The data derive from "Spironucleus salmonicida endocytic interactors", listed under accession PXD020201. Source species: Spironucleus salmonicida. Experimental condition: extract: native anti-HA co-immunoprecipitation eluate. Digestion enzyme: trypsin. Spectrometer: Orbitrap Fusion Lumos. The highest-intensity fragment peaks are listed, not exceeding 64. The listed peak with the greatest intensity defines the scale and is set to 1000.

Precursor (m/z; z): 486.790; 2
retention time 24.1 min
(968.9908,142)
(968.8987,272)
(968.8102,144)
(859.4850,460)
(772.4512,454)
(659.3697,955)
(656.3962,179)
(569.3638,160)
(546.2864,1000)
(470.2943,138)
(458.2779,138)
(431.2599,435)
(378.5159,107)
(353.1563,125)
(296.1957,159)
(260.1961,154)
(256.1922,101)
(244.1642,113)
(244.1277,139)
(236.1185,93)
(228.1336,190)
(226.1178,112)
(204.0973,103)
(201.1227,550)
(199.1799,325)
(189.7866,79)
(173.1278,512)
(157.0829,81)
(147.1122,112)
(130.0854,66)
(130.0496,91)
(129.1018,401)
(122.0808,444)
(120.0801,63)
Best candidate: ISLIDKVGQ, 0.99
Monoisotopic mass: 971.5651 Da
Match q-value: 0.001
Precursor neutral mass: 971.565 Da
Ions assigned: 546.2864 y5 | 659.3697 y6 | 201.1227 b2 | 173.1278 a2 | 859.4850 y8 | 772.4512 y7 | 431.2599 y4 | 296.1957 b3-H2O | 244.1277 internal DK | 470.2943 internal LIDK | 204.0973 y2 | 130.0496 y1-NH3